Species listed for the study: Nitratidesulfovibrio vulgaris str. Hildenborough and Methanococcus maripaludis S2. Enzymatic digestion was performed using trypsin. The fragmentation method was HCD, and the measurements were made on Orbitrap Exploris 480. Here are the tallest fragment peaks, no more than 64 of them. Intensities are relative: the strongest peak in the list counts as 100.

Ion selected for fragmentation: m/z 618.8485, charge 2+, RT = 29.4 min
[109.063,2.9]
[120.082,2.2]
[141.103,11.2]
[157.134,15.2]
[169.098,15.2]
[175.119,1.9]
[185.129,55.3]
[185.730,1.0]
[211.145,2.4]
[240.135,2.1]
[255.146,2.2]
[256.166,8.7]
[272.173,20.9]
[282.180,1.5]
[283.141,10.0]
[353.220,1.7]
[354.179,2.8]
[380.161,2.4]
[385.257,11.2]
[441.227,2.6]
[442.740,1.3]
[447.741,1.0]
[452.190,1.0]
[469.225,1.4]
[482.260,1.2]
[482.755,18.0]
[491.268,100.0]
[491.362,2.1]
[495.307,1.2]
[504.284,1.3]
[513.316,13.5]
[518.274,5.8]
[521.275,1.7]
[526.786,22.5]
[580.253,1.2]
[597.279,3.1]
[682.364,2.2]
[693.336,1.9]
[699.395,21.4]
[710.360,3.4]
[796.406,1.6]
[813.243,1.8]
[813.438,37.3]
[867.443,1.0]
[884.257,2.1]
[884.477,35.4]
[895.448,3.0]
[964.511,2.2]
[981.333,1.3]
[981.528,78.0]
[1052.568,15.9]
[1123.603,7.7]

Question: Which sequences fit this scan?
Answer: LAAPANWQLPR
Conf.: secure
Competing matches: none close

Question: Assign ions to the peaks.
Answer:
m/z 491.268: y8 2+
m/z 981.528: y8
m/z 185.129: b2
m/z 813.438: y6
m/z 884.477: y7
m/z 526.786: y9 2+
m/z 699.395: y5
m/z 272.173: y2
m/z 482.755: y8-NH3 2+
m/z 1052.568: y9
m/z 169.098: internal AP
m/z 157.134: a2
m/z 513.316: y4
m/z 385.257: y3
m/z 141.103: internal AP-CO
m/z 283.141: internal PAN
m/z 256.166: b3
m/z 1123.603: y10
m/z 518.274: y9-NH3 2+
m/z 710.360: internal PANWQL
m/z 597.279: internal PANWQ
m/z 354.179: internal APAN
m/z 211.145: internal LP
m/z 682.364: y5-NH3
m/z 255.146: y2-NH3
m/z 240.135: internal AAP
m/z 175.119: y1
m/z 521.275: b6-NH3
m/z 353.220: b4
m/z 796.406: y6-NH3
m/z 442.740: y7 2+
m/z 495.307: y4-H2O
m/z 867.443: y7-NH3

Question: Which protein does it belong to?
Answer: Small ribosomal subunit protein eS4 (rps4e, P62428, Methanococcus maripaludis), residues 13 to 23.

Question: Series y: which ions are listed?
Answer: y1, y2, y3, y4, y5, y6, y7, y8, y9 and y10.

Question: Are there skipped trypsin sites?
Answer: Missed cleavages: none.